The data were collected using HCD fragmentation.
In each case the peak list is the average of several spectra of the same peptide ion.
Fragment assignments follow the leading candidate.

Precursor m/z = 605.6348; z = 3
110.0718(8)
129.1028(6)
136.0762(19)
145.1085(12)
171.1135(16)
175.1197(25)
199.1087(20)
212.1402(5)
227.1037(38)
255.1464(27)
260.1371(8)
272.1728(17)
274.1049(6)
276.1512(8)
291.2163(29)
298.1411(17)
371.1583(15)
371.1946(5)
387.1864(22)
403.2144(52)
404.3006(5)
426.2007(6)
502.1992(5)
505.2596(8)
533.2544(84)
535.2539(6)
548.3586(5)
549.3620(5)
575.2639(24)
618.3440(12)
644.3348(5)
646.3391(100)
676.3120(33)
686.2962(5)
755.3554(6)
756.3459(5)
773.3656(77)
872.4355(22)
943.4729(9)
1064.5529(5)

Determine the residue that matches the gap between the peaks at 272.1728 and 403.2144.
The gap is 131.0416, which matches methionine (M), residue mass 131.0405.

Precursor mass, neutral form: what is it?
1813.883 Da, found by subtracting 1.00728 from the m/z and multiplying the difference by 3.

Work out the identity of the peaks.
175.1197 = y(1); 272.1728 = y(2); 403.2144 = y(3); 575.2639 = y(5); 676.3120 = y(6); 773.3656 = y(7); 387.1864 = y(7)^2+; 276.1512 = b(1); 533.2544 = b(3); 646.3391 = b(4); 872.4355 = b(6); 943.4729 = b(7); 255.1464 = y(2)-NH3; 755.3554 = y(7)-H2O; 756.3459 = y(7)-NH3; 505.2596 = a(3); 618.3440 = a(4); 171.1135 = AV internal; 199.1087 = PT internal; 227.1037 = PE internal; 274.1049 = TGD internal; 298.1411 = PEA internal; 371.1583 = PTGD internal; 371.1946 = QEL internal; 502.1992 = PTGDM internal; 145.1085 = cleaved tag

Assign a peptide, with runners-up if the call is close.
1) (itraq4)-MQELPEAVPTGDMPR (confidence 0.99)

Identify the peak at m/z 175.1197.
The ion at m/z 175.1197 is y(1), corresponding to the last residue (R), charge 1+.